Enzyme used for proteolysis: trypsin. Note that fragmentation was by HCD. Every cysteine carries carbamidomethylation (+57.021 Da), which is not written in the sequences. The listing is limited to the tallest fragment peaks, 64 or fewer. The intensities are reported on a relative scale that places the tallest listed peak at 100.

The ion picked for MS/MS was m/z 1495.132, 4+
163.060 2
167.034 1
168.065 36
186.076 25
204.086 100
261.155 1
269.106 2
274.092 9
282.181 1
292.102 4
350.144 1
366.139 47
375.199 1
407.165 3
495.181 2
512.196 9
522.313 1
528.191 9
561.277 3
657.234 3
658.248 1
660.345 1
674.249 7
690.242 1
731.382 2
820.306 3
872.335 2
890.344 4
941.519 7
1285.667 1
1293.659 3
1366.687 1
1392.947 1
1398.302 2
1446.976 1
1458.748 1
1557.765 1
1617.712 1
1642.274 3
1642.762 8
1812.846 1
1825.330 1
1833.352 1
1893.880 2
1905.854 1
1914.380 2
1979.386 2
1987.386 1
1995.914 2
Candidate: MHYDQSQPPYYNVTAMNVPIAVWNGGK, glycosylated (about 2895 Da of glycan, composition uncertain), taking the precursor as the M+2 isotope peak
Confidence: 0.90
Measured neutral mass: 5976.499 Da
Assignments:
168.065  oxonium HexNAc-2H2O
186.076  oxonium HexNAc-H2O
204.086  oxonium HexNAc
261.155  y3
269.106  b2
274.092  oxonium NeuAc-H2O
282.181  internal-PIA
292.102  oxonium NeuAc
366.139  oxonium HexHexNAc
375.199  y4
512.196  oxonium HexHexNAcFuc
528.191  oxonium Hex2HexNAc
561.277  y5
657.234  oxonium HexHexNAcNeuAc
660.345  y6
731.382  y7
872.335  b7-H2O
890.344  b7
941.519  y9
1285.667  y12
1642.274  Y1^2
1642.762  Y1^2 13C
1905.854  Y4^2